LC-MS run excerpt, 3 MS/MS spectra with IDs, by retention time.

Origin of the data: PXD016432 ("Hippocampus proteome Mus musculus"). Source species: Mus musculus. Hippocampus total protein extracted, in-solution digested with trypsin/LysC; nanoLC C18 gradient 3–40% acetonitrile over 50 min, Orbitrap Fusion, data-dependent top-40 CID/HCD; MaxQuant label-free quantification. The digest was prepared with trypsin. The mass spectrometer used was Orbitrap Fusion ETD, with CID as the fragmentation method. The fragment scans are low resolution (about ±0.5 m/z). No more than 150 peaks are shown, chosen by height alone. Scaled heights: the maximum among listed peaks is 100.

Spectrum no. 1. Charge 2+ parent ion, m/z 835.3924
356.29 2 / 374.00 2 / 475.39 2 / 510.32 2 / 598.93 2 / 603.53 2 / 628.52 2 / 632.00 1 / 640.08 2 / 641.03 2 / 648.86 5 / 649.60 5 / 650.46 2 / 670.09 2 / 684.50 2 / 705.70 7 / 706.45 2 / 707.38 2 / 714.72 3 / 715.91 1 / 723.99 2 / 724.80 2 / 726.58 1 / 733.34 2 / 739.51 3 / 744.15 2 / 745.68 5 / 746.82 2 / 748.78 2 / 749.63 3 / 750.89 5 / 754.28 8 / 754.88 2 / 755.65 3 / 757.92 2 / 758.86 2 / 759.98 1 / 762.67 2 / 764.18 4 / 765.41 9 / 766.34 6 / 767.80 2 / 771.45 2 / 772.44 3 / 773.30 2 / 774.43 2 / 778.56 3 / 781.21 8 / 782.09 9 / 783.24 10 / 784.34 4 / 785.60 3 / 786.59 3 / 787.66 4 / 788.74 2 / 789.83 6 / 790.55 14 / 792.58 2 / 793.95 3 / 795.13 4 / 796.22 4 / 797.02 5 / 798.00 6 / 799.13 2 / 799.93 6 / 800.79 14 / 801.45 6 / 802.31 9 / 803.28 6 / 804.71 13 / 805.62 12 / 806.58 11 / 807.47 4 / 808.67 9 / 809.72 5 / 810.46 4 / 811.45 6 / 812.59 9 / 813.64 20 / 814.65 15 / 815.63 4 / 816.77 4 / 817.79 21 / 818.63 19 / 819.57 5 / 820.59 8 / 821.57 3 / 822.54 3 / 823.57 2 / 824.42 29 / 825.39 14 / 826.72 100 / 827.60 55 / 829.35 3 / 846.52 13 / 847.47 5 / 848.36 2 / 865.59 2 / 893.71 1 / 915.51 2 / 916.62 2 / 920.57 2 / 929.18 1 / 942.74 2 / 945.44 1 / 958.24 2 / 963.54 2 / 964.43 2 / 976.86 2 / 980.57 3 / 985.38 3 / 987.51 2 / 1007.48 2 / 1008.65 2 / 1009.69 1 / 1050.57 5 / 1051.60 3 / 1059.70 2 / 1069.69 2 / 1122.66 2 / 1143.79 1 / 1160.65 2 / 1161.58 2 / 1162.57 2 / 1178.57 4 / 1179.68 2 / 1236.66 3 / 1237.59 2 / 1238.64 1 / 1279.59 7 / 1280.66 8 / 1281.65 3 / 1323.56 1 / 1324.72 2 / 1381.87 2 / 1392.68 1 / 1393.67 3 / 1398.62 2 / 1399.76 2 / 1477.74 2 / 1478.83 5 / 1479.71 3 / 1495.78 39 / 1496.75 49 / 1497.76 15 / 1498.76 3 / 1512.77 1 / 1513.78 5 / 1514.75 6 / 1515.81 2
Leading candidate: YPITQSRPGC(cam)YGDR [firm, 99%]
Elemental formula: C71H108N22O23S
Matched intensity: 26%
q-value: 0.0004
Ions assigned: 510.32 y_4, 824.42 y_7, 980.57 y_8, 846.52 b_7, 1495.78 b_13, 963.54 y_8-NH3, 1050.57 y_9-NH3, 1178.57 y_10-NH3, 1279.59 y_11-NH3, 356.29 b_3-H2O, 1477.74 b_13-H2O, 826.72 prec-H2O²⁺, 825.39 y_7 13C, 847.47 b_7 13C, 1051.60 y_9-NH3 13C, 1179.68 y_10-NH3 13C

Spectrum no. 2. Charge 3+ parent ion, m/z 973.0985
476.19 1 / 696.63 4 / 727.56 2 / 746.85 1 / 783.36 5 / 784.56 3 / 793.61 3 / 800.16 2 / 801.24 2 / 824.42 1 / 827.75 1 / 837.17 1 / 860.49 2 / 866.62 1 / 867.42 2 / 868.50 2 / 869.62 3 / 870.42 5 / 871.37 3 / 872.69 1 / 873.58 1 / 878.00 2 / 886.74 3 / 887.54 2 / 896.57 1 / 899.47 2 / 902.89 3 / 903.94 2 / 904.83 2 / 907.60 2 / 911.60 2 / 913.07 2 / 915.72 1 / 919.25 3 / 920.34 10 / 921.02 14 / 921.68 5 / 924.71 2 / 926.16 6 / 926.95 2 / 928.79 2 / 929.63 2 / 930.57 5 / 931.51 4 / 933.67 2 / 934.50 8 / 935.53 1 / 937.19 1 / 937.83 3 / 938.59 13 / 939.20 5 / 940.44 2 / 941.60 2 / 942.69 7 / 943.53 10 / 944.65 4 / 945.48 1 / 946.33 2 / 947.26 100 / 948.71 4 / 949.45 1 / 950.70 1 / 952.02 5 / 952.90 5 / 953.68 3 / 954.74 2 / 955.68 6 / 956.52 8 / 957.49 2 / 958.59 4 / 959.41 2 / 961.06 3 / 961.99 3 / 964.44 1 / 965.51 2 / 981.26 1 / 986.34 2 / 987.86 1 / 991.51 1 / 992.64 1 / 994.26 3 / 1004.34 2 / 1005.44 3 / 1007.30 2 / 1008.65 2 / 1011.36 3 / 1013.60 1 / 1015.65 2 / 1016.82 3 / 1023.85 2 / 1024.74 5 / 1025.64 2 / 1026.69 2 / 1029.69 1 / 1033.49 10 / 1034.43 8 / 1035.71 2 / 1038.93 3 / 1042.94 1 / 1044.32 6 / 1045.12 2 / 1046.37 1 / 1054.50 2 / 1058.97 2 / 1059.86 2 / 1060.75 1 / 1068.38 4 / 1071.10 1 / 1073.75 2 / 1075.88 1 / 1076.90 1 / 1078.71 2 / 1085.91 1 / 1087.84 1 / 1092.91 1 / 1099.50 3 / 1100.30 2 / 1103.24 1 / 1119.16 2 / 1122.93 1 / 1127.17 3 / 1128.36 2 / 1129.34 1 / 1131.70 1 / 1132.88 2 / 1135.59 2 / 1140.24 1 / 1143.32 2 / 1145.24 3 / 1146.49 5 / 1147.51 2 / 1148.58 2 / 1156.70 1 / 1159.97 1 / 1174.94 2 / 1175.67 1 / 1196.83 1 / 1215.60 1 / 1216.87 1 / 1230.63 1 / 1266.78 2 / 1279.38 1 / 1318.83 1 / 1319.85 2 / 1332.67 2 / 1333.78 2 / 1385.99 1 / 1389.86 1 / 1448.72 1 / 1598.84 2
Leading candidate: WFHQGPNPYSGAQDWIYSGSYWDR [good, 90%]
Elemental formula: C137H173N35O38
Matched intensity: 29%
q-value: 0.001
Ions assigned: 783.36 y_6, 870.42 y_7, 1033.49 y_8, 1146.49 y_9, 793.61 b_14²⁺, 947.26 b_8-NH3, 784.56 y_6 13C, 871.37 y_7 13C, 1034.43 y_8 13C, 1147.51 y_9 13C

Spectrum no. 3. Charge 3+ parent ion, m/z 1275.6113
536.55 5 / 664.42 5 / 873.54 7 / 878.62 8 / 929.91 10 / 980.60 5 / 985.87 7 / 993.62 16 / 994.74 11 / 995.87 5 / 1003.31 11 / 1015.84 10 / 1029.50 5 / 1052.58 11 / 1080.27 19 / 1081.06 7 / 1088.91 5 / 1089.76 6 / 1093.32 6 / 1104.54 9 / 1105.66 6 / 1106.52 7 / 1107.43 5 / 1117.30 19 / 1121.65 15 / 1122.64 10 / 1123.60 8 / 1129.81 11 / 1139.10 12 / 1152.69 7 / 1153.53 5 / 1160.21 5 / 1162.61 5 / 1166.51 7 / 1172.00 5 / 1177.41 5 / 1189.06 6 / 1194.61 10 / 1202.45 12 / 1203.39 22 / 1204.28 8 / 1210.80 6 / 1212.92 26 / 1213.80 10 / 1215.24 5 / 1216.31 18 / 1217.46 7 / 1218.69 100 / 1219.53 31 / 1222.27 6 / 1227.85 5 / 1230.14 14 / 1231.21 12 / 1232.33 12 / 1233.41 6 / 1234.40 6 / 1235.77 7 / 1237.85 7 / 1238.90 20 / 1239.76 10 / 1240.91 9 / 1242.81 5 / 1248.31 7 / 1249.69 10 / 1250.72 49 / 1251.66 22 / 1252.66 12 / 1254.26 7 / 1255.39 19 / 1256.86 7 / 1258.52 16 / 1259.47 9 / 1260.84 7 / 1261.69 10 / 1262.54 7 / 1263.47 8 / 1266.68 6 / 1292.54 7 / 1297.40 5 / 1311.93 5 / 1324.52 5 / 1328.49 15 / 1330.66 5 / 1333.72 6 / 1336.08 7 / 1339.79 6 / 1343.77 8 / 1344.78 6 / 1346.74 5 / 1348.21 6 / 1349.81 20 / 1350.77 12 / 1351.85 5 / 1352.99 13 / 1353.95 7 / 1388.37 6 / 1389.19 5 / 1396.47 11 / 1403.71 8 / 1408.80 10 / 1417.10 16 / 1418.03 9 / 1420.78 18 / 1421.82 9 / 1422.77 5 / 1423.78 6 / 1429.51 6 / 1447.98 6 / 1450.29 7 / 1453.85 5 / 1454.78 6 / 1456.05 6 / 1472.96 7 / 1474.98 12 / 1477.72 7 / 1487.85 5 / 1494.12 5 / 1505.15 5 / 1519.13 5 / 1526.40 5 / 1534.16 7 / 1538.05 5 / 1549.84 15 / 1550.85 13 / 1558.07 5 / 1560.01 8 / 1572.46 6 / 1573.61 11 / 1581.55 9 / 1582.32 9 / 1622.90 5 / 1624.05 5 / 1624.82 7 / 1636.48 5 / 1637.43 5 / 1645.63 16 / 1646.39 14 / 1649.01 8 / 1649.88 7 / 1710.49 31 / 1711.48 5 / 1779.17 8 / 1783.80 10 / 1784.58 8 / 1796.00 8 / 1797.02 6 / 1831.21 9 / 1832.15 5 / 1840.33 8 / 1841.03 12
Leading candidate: ATPPQIVNGNHYC(cam)GDYELFVEAVEQDTLQEFLK [firm, 99%]
Elemental formula: C171H254N42O56S
Matched intensity: 34%
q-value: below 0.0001
Ions assigned: 664.42 y_5, 993.62 y_8, 1121.65 y_9, 1250.72 y_10, 1349.81 y_11, 1420.78 y_12, 1549.84 y_13, 1649.01 y_14, 1796.00 y_15, 1560.01 y_26²⁺, 1218.69 y_31³⁺, 1624.82 b_15, 1015.84 b_18²⁺, 1203.39 b_21²⁺, 1238.90 b_22²⁺, 1352.99 b_24²⁺, 1581.55 b_28²⁺, 1645.63 b_29²⁺, 1080.27 b_19-H2O²⁺, 1129.81 b_20-H2O²⁺ or b_11, 1417.10 y_23²⁺ or b_25²⁺, 994.74 y_8 13C, 1122.64 y_9 13C, 1251.66 y_10 13C, 1350.77 y_11 13C, 1421.82 y_12 13C, 1550.85 y_13 13C, 1649.88 y_14 13C, 1797.02 y_15 13C